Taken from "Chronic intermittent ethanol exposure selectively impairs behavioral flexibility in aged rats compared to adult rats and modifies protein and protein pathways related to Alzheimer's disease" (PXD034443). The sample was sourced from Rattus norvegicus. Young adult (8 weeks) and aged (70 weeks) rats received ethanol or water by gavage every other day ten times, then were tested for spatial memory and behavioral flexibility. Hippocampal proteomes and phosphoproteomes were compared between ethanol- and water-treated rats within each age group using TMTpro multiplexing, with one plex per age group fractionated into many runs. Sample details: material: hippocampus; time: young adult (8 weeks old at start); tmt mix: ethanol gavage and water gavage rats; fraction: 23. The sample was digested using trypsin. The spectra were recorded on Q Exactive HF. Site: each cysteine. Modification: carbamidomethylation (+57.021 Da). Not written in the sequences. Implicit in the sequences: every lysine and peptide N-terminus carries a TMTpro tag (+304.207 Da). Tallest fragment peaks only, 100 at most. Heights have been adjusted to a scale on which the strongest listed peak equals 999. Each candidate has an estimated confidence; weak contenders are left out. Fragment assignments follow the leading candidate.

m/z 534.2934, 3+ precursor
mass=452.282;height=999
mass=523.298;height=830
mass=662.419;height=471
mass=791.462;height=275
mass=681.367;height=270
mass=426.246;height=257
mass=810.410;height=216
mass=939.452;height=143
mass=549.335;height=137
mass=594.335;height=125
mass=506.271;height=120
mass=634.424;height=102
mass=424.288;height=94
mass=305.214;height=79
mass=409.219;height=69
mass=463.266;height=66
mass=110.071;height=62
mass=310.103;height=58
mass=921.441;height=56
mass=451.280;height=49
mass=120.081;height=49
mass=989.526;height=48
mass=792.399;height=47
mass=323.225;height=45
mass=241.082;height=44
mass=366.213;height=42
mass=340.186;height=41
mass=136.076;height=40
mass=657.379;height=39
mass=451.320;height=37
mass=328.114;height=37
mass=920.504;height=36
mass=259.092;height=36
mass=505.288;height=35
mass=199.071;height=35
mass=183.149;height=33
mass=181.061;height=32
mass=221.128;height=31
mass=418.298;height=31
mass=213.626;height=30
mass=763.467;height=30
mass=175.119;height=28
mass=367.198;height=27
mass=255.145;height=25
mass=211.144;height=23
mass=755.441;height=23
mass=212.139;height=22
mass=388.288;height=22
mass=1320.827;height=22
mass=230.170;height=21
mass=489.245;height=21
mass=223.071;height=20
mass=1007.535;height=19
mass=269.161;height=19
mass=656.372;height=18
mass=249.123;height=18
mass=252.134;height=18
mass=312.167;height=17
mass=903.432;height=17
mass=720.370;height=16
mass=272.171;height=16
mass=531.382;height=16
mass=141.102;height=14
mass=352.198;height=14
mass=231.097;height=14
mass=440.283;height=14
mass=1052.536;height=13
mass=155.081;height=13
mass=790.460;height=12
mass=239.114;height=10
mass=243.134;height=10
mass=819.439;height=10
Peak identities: 120.081 -> F immonium, 155.081 -> PG internal, 175.119 -> y1, 183.149 -> PL-CO internal, 211.144 -> PL internal, 213.626 -> y4 2+, 231.097 -> EE-CO internal, 241.082 -> EE-H2O internal, 243.134 -> LE internal, 252.134 -> PPG internal, 255.145 -> y2-NH3, 259.092 -> EE internal, 272.171 -> y2, 305.214 -> tag ion, 312.167 -> y3-NH3, 340.186 -> PLE internal, 409.219 -> y4-NH3, 424.288 -> a1, 426.246 -> y4, 452.282 -> b1, 506.271 -> y5-NH3, 523.298 -> y5, 549.335 -> b2, 594.335 -> y6, 634.424 -> a3, 662.419 -> b3, 681.367 -> y7, 763.467 -> a4, 791.462 -> b4, 792.399 -> y8-H2O, 810.410 -> y8, 920.504 -> b5, 921.441 -> y9-H2O, 939.452 -> y9, 989.526 -> b6-H2O, 1007.535 -> b6, 1052.536 -> y10
Candidate: FPLEESAPPGPR (confidence 0.99)
Modified residues: only the fixed ones; Molecular formula: C67[13C]7H114N16[15N]2O21; Theoretical neutral mass: 1599.8581 Da; Precursor error: +0.1 ppm; Explained intensity: 83%